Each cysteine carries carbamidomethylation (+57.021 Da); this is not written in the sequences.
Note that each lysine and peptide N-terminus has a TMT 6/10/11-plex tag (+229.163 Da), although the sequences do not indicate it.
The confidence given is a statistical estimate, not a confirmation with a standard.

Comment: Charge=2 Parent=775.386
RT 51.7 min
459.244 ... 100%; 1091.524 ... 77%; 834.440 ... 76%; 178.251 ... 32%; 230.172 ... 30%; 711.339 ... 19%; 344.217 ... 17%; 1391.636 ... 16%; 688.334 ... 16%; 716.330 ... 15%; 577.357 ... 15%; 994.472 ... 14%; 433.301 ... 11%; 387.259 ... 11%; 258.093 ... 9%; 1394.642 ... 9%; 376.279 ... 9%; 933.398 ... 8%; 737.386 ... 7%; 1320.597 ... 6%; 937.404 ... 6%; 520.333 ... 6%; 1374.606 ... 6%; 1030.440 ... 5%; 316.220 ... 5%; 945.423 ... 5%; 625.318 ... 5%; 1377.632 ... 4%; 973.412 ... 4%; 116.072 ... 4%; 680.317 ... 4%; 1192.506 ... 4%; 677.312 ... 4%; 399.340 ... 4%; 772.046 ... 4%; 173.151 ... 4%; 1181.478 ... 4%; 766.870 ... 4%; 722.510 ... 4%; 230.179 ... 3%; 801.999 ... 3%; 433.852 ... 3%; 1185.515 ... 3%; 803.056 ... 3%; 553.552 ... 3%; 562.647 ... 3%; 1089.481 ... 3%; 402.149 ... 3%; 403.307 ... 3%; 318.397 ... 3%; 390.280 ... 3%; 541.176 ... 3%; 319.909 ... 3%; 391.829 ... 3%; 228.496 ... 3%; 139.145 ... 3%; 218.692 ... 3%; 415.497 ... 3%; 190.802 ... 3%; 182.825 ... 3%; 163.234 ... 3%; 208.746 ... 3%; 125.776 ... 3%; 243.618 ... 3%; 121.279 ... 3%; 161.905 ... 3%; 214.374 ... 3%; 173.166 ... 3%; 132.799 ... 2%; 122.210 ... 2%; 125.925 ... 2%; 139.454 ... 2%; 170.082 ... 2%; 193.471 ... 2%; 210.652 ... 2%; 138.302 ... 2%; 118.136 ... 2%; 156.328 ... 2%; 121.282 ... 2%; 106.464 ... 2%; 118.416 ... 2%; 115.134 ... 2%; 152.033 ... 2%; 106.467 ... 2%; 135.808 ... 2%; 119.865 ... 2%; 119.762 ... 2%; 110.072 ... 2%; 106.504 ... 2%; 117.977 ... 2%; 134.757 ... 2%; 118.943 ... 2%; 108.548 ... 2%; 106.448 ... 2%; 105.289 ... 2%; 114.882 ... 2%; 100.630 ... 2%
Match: NDPCPCGSGK - 99%
Modifications: only the fixed ones | Formula: C57[13C]8H106N16[15N]2O21S2 | Measured neutral mass: 1548.757 Da | Order not shown by the fragments: none
Assignments: whole tag 230.172, internal PC 258.093, a1 316.220, b1 344.217, y1 376.279, internal PCGS 402.149, y2 433.301, b2 459.244, y3 520.333, y4 577.357, a4 688.334, b4 716.330, y5 737.386, parent-17^2+ 766.870, y6 834.440, a6 945.423, b6 973.412, y7 994.472, b7 1030.440, y8 1091.524

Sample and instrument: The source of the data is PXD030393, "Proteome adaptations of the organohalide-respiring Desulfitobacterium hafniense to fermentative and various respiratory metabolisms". This one is from Desulfitobacterium hafniense DCB-2. Sample conditions: strain: DCB-2; material: cells; extract: OFF-Gel peptide fraction; fraction: 04. Digestion: trypsin. Measured on Orbitrap Fusion Lumos (HCD).